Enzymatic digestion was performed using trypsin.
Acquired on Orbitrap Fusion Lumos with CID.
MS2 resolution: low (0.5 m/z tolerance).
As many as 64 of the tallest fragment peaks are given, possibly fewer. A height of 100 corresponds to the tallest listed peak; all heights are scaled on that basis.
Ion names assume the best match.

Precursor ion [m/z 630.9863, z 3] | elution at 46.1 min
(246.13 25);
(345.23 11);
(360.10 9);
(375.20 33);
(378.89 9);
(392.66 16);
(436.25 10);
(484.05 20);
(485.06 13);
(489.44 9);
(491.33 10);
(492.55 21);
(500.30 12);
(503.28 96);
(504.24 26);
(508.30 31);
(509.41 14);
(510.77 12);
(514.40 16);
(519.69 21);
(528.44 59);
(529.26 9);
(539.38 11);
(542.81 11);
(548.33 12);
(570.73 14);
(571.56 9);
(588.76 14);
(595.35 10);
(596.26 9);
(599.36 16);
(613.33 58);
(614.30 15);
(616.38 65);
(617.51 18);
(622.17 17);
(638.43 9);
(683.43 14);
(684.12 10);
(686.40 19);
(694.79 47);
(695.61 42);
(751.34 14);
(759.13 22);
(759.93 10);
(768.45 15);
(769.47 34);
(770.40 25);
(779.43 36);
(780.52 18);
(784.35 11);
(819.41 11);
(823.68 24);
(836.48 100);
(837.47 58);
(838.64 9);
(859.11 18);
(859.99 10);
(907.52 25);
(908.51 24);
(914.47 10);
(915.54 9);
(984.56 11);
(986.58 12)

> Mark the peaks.
246.13 = y2; 375.20 = y3; 436.25 = b8++; 503.28 = y4; 504.24 = y4 isotope; 510.77 = y9++; 528.44 = b10++; 599.36 = y5-NH3; 616.38 = y5; 617.51 = y5 isotope; 638.43 = b12++; 694.79 = b13++; 779.43 = y6; 780.52 = y6 isotope; 784.35 = b7; 819.41 = y7-NH3; 823.68 = b15++; 836.48 = y7; 837.47 = y7 isotope; 859.11 = b16++; 907.52 = y8; 984.56 = b9

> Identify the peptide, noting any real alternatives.
  YGHVNNVSLAGYLQEAR, probability 99%

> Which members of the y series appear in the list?
y2, y3, y4, y5, y6, y7, y8 and y9.

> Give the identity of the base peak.
The ion observed at m/z 836.48 is y7. It represents the last 7 residues (GYLQEAR), charge 1+.